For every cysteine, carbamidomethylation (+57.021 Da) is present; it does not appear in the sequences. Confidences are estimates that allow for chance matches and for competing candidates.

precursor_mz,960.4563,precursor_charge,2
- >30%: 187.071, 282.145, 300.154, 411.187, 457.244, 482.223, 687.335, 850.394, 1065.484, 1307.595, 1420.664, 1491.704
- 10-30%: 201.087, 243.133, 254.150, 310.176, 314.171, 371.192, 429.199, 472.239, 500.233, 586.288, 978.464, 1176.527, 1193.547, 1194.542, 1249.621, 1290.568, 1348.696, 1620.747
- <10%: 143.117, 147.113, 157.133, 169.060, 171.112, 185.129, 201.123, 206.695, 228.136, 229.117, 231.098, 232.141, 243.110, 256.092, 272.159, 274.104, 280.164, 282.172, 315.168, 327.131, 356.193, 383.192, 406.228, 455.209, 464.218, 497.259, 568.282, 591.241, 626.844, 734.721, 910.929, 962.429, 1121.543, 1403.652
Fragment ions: {"y1+ +K": 147.113, "y2+ +Y": 310.176, "y3+ +F": 457.244, "y4+ +E": 586.288, "y5+ +T": 687.335, "y6+ +Y": 850.394, "y7+ +Q": 978.464, "y8+ +S": 1065.484, "y9+ +Q": 1193.547, "y10+ +N": 1307.595, "y11+ +L": 1420.664, "y12+ +A": 1491.704, "y13+ +E": 1620.747, "b2+ +EG": 187.071, "b3+ +L": 300.154, "b4+ +E": 429.199, "b5+ +A": 500.233, "y4-H2O+": 568.282, "y9-NH3+": 1176.527, "y10-NH3+": 1290.568, "y11-NH3+": 1403.652, "b2-H2O+": 169.060, "b3-H2O+": 282.145, "b4-H2O+": 411.187, "b5-H2O+": 482.223, "a3+": 272.159, "a5+": 472.239, "internal-GL-CO": 143.117, "internal-AL-CO": 157.133, "internal-GL": 171.112, "internal-AL": 185.129, "internal-EA": 201.087, "internal-LN": 228.136, "internal-TE": 231.098, "internal-NQ": 243.110, "internal-LE": 243.133, "internal-LEA": 314.171, "internal-LNQ": 356.193, "internal-GLEA": 371.192, "y9+ isotope": 1194.542}
Peptide candidates: {"EGLEALNQSQYTEFYK": "high, 99%"}
Intensity explained: 85% | From protein: Phosphoenolpyruvate synthase (B9G79_03615, A0A1Z3N5G4) | Location: 577-592 | Taxon: Bdellovibrio bacteriovorus | Neutral mass: 1918.898 Da

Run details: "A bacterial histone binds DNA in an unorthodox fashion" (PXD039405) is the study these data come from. Sample conditions: organism: Bdellovibrio bacteriovorus; material: cells; extract: whole cell extract; method: Q Exactive, HCD, 120 min gradient. Proteins were cut into peptides with trypsin. Peptide fragmentation: HCD.